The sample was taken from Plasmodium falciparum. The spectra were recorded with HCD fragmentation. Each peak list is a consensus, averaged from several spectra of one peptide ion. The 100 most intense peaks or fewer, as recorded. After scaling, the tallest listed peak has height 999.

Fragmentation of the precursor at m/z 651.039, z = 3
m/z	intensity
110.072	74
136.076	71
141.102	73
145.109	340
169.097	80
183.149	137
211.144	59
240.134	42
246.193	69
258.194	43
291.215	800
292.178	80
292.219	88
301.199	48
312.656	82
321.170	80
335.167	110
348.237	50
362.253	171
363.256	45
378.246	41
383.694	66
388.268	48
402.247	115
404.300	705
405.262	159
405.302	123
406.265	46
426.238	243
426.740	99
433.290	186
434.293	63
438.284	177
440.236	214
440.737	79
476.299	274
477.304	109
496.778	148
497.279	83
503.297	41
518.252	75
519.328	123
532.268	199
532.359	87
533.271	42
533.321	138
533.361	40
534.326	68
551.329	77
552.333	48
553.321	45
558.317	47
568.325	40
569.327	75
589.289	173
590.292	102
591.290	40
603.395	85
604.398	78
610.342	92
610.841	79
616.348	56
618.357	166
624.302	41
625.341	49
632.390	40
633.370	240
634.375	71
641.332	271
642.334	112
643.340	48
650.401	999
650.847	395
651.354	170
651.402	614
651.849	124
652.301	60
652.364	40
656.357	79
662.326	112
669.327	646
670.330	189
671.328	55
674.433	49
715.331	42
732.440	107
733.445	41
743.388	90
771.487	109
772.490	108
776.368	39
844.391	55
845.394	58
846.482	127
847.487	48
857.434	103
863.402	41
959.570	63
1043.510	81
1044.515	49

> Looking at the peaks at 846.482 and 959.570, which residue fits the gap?
The observed gap, 113.088, agrees with the residue mass of leucine or isoleucine (L/I), 113.084.

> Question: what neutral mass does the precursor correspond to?
1950.095 Da, i.e. (m/z − 1.00728) × 3.

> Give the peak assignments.
291.215 y1 +K[iTRAQ4plex], 404.300 y2 +I, 519.328 y3 +D, 633.370 y4 +N, 732.440 y5 +V, 846.482 y6 +N, 959.570 y7 +L, 258.194 b1 +[iTRAQ4plex]-I, 532.268 b3 +C[Carbamidomethyl]N, 669.327 b4 +H, 335.167 b4 2+, 383.694 b5 2+ +P, 440.236 b6 2+ +L, 496.778 b7 2+ +L, 553.321 b8 2+ +L, 610.342 b9 2+ +N, 616.348 y4-NH3, 641.332 a4, 183.149 PL-CO internal, 211.144 PL internal, 110.072 imm(H), 145.109 intact tag, 292.219 y1 M+1, 405.302 y2 M+1, 440.737 b6 2+ M+1, 497.279 b7 2+ M+1, 533.271 b3 M+1, 610.841 b9 2+ M+1, 634.375 y4 M+1, 642.334 a4 M+1, 643.340 a4 M+2, 670.330 b4 M+1, 671.328 b4 M+2, 733.445 y5 M+1, 847.487 y6 M+1

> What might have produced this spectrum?
[iTRAQ4plex]-IC[Carbamidomethyl]NHPLLLNVNDIK[iTRAQ4plex] (prob. 0.99)

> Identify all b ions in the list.
b1, b3, b4, b5, b6, b7, b8 and b9.

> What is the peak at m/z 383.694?
For m/z 383.694, the assignment is b5 2+: the first 5 residues (ICNHP), charge 2+.